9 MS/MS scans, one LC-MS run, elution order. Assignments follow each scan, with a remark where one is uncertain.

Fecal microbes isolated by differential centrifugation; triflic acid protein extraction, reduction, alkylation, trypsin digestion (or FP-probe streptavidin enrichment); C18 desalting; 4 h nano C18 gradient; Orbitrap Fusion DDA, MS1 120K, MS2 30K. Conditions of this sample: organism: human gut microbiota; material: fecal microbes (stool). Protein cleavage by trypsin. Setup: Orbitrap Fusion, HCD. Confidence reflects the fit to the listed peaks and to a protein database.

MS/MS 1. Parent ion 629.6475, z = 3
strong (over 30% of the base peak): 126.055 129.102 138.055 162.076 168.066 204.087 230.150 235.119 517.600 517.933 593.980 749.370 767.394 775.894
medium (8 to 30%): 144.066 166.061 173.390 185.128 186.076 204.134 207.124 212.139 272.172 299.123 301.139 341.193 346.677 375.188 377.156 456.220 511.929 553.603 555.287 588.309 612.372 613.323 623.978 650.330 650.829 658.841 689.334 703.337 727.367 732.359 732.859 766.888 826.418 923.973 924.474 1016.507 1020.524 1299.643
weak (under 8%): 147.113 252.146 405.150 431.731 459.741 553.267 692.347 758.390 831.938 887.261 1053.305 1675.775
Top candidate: N[Deamidated]KPHC[Carbamidomethyl]NIGTIGHVDHGK with an M+2 precursor, probability 0.55; alternatively NKPHC[Carbamidomethyl]NIGTIGHVDHGK with an M+3 precursor, probability 0.20; alternatively NKPHC[Carbamidomethyl]N[Deamidated]IGTIGHVDHGK with an M+2 precursor, probability 0.15
The extra dalton could be deamidation or an isotope peak.
Peak identities (best match):
129.102: y1-H2O
749.370: y7
341.193: y3
1020.524: y10
555.287: y5
375.188: y7²⁺
456.220: y4
204.134: y2
346.677: y6²⁺
692.347: y6
147.113: y1
431.731: y8²⁺

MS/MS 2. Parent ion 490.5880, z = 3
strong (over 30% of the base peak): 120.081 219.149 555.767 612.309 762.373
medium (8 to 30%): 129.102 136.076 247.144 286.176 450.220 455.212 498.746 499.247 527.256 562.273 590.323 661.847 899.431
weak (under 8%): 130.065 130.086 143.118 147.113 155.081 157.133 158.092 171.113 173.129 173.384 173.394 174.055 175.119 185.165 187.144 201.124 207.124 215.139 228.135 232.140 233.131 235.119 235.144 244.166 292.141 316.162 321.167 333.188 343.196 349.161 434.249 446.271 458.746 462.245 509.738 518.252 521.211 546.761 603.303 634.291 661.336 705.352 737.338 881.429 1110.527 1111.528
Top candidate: unassigned

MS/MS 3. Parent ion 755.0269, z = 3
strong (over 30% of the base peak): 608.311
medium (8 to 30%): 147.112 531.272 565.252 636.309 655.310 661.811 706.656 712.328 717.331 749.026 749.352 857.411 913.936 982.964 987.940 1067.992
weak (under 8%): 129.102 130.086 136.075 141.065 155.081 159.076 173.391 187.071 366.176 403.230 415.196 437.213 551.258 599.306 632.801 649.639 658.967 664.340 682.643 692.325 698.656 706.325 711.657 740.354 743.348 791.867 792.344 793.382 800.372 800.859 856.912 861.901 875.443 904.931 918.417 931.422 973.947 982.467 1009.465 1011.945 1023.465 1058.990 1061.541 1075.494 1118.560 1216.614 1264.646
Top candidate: LGEHNIEVLEGNEQFINAAK and a calcium ion in place of two protons (+37.947 Da), position not fixed by the fragments, probability 0.90
Peak identities:
749.352: precursor-NH3³⁺
717.331: y19³⁺
655.310: y17³⁺
913.936: y16²⁺
749.026: precursor-H2O³⁺
987.940: b17²⁺
147.112: y1
857.411: y15²⁺ M+1
565.252: y10²⁺
130.086: y1-NH3
1023.465: b18²⁺
129.102: y1-H2O
856.912: y15²⁺
904.931: y16-H2O²⁺
800.372: y14²⁺
973.947: y17-NH3²⁺
800.859: b14²⁺
437.213: b4
1075.494: y19²⁺
1058.990: b19²⁺
551.258: b5
793.382: b7
403.230: y4
792.344: b14-NH3²⁺
982.467: y17²⁺
791.867: y14-NH3²⁺
664.340: b6

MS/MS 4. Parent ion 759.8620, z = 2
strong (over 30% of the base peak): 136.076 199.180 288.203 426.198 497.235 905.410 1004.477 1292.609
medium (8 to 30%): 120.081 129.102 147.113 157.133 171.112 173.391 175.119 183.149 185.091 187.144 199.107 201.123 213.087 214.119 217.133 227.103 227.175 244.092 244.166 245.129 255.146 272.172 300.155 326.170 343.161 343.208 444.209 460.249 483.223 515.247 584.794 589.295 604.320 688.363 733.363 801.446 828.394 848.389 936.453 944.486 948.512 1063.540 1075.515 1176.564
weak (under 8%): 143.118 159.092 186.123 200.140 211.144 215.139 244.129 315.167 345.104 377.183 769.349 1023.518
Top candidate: [Carbamyl]-GLETAVGDEGGFAPR, probability 0.90
Explained intensity: 49% | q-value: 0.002
Peak identities:
905.410: y9
426.198: b4-H2O
497.235: b5-H2O
1004.477: y10
343.161: b3
272.172: y2
214.119: b2
175.119: y1
1176.564: y12
1075.515: y11
444.209: b4
120.081: imm. F
343.208: y3
848.389: y8
515.247: b5
604.320: y6
733.363: y7
255.146: y2-NH3
171.112: int(AV)
244.092: int(EGG)
143.118: int(AV-CO)
186.123: a2
315.167: a3

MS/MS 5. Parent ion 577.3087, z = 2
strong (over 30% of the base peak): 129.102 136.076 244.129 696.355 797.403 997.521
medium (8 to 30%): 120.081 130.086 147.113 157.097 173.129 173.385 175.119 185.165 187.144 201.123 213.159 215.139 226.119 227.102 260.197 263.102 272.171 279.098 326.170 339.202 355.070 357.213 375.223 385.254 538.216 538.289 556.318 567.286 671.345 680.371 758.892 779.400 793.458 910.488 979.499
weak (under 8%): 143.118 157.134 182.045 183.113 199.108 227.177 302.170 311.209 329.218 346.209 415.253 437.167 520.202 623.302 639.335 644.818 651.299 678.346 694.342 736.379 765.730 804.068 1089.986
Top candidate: [Carbamyl]-LSITGTYDLK, probability 0.85
Explained intensity: 63% | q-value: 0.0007
Peak identities:
797.403: y7
129.102: a1
696.355: y6
997.521: y9
136.076: imm. Y
244.129: b2
260.197: y2
187.144: int(IT-CO)
173.129: int(SI-CO)
201.123: int(SI)
157.097: b1
910.488: y8
226.119: b2-H2O
147.113: y1
339.202: b3-H2O
215.139: int(IT)
130.086: y1-NH3
779.400: b7
357.213: b3
375.223: y3
538.289: y4
279.098: int(YD)
329.218: a3
639.335: y5
302.170: int(SIT)
183.113: int(SI-H2O)
678.346: y6-H2O
437.167: int(GTYD)

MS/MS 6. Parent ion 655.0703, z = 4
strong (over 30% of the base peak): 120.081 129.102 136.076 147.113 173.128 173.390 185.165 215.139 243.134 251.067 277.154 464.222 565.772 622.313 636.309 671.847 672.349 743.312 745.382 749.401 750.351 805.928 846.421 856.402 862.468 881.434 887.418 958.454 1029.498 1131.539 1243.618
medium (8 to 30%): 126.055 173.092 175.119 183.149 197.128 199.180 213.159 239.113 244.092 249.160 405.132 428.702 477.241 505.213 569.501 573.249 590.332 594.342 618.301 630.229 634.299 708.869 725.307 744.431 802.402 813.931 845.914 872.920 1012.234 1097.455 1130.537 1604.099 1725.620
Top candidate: H[Oxidation]TC[Carbamidomethyl]GGTLIASNFVLTAAHC[Carbamidomethyl]ISNTR, probability 0.30
Peak identities:
622.313: y11²⁺
743.312: b7
672.349: y12²⁺ M+1
120.081: imm. F
671.847: y12²⁺
881.434: y16²⁺
565.772: y10²⁺
887.418: y7
1243.618: y11
215.139: int(TL)
846.421: y15²⁺ M+1
185.165: int(VL-CO)
958.454: y8
745.382: y13²⁺
750.351: y6
856.402: b8
464.222: b9²⁺
845.914: y15²⁺
173.092: int(TA)
428.702: b8²⁺
213.159: int(VL)
630.229: b6
872.920: y16-NH3²⁺
1130.537: y10
477.241: y4
802.402: y14²⁺
725.307: b7-H2O
175.119: y1
197.128: int(TL-H2O)

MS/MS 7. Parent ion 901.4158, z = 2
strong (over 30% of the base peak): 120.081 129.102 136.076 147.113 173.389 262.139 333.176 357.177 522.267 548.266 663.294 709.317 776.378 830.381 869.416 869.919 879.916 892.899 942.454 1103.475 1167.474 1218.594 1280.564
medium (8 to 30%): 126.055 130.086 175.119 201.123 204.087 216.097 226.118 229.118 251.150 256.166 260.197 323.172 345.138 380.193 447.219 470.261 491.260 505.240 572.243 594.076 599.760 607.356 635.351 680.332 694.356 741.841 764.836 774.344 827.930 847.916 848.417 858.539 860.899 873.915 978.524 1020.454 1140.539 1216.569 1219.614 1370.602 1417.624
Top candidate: [Carbamyl]-VIEHIM[Oxidation]EDLDTNADK, probability 0.85
Explained intensity: 49% | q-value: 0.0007
Peak identities:
709.317: y12²⁺
869.919: precursor-CH4SO²⁺ M+1
522.267: b4
869.416: precursor-CH4SO²⁺
892.899: precursor-NH3²⁺
1167.474: y10
147.113: y1
548.266: y5
830.381: y14²⁺
776.378: y7
129.102: y1-H2O
262.139: y2
333.176: y3
663.294: y6
1280.564: y11
635.351: b5
1216.569: y11-CH4SO
380.193: int(IEH)
130.086: y1-NH3
256.166: b2
1020.454: y9
764.836: y13-H2O²⁺
607.356: a5
447.219: y4
1417.624: y12

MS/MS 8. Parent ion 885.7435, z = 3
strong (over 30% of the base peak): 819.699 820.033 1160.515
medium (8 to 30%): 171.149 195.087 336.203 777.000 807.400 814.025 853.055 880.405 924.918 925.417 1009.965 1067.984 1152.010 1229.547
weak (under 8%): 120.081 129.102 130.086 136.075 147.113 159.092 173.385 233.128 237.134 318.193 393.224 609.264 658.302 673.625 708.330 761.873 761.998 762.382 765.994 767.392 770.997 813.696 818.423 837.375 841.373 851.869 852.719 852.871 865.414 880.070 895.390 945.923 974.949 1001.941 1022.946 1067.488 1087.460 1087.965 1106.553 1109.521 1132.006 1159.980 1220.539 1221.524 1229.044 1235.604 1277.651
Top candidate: no reliable match

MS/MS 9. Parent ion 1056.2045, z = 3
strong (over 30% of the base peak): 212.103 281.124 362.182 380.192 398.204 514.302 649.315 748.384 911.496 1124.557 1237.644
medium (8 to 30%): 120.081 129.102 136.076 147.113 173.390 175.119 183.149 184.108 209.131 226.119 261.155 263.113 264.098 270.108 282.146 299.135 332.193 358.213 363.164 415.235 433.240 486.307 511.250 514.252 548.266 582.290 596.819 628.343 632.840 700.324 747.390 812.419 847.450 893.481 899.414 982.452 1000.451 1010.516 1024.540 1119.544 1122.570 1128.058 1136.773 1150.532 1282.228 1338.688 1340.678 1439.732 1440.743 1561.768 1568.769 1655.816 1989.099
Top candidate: NPSVPIFGVPTTAGTASETTINYVVTDTANK with an M+1 precursor, probability 0.99
Explained intensity: 67% | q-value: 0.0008
Peak identities:
380.192: b4-H2O
281.124: b3-H2O
911.496: b9
1124.557: y10
748.384: y7
649.315: y6
398.204: b4
1237.644: y11
212.103: b2
514.302: int(PIFGV)
847.450: y8
893.481: b9-H2O
1338.688: b14
1010.516: y9
433.240: y4
548.266: y5
261.155: y2
415.235: y4-H2O
129.102: y1-H2O
1119.544: y22-NH3²⁺
1568.769: y14
1655.816: y15
299.135: b3
358.213: int(PIF)
147.113: y1
120.081: imm. F
812.419: b8
184.108: a2
332.193: y3
1128.058: y22²⁺
136.076: imm. Y